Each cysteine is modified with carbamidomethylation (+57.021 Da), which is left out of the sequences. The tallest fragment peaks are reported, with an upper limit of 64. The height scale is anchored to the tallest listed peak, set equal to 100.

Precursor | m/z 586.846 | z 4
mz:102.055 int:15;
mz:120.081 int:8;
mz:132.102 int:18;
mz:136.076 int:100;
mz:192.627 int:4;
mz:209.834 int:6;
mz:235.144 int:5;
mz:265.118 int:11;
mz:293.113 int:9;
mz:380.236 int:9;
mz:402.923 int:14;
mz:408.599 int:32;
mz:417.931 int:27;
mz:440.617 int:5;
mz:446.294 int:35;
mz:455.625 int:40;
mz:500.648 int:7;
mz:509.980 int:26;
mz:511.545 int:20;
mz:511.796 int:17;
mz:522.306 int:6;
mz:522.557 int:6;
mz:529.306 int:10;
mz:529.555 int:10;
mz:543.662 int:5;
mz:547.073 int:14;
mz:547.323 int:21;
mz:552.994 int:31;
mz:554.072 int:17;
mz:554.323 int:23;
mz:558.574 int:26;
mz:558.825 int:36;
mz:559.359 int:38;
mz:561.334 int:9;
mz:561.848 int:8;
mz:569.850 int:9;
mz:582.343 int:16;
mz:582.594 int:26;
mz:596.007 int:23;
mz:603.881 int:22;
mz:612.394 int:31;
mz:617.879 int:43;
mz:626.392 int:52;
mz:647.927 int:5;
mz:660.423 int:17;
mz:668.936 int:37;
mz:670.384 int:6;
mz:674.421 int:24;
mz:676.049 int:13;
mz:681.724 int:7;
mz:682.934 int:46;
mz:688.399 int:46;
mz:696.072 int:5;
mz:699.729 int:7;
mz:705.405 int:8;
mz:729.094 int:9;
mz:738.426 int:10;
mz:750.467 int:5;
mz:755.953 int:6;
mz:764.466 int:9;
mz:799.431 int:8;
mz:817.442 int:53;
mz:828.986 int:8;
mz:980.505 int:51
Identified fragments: 102.055 = E immonium; 132.102 = y1; 136.076 = Y immonium; 192.627 = b3++; 265.118 = YE-CO internal; 293.113 = YE internal; 380.236 = b11+++; 417.931 = b12+++; 455.625 = b13+++; 509.980 = b14+++; 552.994 = b15+++; 559.359 = y5; 561.334 = b11-NH3++; 569.850 = b11++; 582.343 = p-H2O++++; 582.594 = p-NH3++++; 596.007 = b16+++; 617.879 = b12-NH3++; 626.392 = b12++; 670.384 = y6-H2O; 674.421 = b13-NH3++; 681.724 = b18+++; 682.934 = b13++; 688.399 = y6; 705.405 = b19+++; 738.426 = b20+++; 755.953 = b14-NH3++; 764.466 = b14++; 799.431 = y7-H2O; 817.442 = y7; 828.986 = b15++; 980.505 = y8
Plausible peptides:
1) ARRGGVKRISGLIYEETRAVL: 0.99
Elemental formula: C102H178N34O29 | Calculated mass: 2343.3499 Da | Share of listed intensity explained: 62% | Cleavages seen: 10 of 20 | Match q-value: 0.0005 | Measured neutral mass: 2343.355 Da | Specificity: one end was not made by the enzyme

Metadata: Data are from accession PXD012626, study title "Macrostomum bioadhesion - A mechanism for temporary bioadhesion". The sample derives from Macrostomum lignano. Sample conditions: strain: DV1; material: tail tissue; extract: deglycosylated. Enzyme: Lys-N. Instrument and fragmentation method: Q Exactive, HCD.